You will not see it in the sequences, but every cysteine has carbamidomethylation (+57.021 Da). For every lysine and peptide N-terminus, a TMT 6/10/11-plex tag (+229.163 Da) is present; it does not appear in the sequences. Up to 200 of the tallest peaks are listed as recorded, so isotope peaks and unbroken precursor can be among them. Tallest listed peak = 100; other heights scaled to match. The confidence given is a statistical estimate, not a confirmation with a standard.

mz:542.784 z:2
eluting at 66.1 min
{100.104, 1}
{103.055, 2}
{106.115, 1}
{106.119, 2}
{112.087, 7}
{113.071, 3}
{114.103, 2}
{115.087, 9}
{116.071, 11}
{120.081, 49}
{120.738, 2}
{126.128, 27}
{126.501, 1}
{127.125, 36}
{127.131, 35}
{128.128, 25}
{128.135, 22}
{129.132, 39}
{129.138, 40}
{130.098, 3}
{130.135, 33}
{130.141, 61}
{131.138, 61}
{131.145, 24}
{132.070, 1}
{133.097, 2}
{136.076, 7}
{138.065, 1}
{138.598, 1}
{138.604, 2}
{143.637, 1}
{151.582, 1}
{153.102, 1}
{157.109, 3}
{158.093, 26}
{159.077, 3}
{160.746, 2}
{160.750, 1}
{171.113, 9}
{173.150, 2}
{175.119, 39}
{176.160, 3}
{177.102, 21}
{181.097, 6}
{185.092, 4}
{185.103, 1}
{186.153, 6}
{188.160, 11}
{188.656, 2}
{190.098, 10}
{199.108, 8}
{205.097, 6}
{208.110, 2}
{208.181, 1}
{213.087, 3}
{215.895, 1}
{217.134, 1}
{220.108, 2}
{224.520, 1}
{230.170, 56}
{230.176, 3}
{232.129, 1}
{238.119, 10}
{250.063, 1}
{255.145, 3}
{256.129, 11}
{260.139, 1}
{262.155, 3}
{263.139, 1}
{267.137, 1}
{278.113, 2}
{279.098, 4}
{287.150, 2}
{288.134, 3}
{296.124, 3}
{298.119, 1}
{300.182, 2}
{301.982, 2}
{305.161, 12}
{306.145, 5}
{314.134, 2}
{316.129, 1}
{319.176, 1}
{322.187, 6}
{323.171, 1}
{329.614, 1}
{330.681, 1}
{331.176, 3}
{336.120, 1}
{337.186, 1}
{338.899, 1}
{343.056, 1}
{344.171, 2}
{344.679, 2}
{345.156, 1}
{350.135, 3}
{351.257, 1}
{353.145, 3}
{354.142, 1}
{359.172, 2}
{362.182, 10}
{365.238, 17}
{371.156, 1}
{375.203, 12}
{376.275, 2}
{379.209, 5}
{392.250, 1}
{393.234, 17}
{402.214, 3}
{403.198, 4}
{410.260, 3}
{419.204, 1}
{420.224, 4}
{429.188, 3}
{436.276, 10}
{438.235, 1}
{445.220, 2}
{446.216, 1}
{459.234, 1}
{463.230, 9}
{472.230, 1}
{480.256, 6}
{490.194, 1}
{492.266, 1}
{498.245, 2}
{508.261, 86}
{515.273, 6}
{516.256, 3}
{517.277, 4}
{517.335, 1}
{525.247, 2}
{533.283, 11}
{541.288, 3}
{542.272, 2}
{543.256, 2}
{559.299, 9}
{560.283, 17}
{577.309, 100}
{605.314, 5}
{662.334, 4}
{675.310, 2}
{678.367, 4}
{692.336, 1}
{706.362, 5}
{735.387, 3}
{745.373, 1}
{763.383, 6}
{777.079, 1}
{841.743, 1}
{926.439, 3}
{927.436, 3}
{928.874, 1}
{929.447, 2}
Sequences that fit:
  YDPTGFR (0.99)
Explained intensity: 80%
Cleavages seen: 6 of 6
Taxon: Drosophila melanogaster
Annotated peaks:
112.087 R-NH3 immonium
120.081 F immonium
126.128 reporter ion
127.125 reporter ion
127.131 reporter ion
128.128 reporter ion
128.135 reporter ion
129.132 reporter ion
129.138 reporter ion
130.135 reporter ion
130.141 reporter ion
131.138 reporter ion
131.145 reporter ion
136.076 Y immonium
157.109 y(1)-H2O
158.093 y(1)-NH3
159.077 int(TG)
171.113 int(PT-CO)
175.119 y(1)
177.102 int(GF-CO)
181.097 int(PT-H2O)
185.092 int(DP-CO)
199.108 int(PT)
205.097 int(GF)
213.087 int(DP)
230.170 whole tag
238.119 int(PTG-H2O)
256.129 int(PTG)
288.134 int(TGF-H2O)
296.124 int(DPT-H2O)
305.161 y(2)-NH3
306.145 int(TGF)
314.134 int(DPT)
322.187 y(2)
362.182 y(3)-NH3
365.238 a(1)
371.156 int(DPTG)
379.209 y(3)
393.234 b(1)
403.198 int(PTGF)
463.230 y(4)-NH3
480.256 y(4)
508.261 b(2)
559.299 y(5)-H2O
560.283 y(5)-NH3
577.309 y(5)
605.314 b(3)
675.310 y(6)-NH3
678.367 a(4)
692.336 y(6)
706.362 b(4)
735.387 a(5)
745.373 b(5)-H2O
763.383 b(5)

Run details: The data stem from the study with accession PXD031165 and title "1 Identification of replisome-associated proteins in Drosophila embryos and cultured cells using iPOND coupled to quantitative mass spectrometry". Organism(s): Drosophila melanogaster. Sample conditions: material: whole embryos; time: 3-5 h after egg laying (post-MZT); extract: iPOND streptavidin pull-down of EdU-labelled nascent chromatin; multiplexed conditions: EdU pulse and thymidine chase replicates. The proteins underwent trypsin digestion. Tandem mass spectra were obtained by HCD.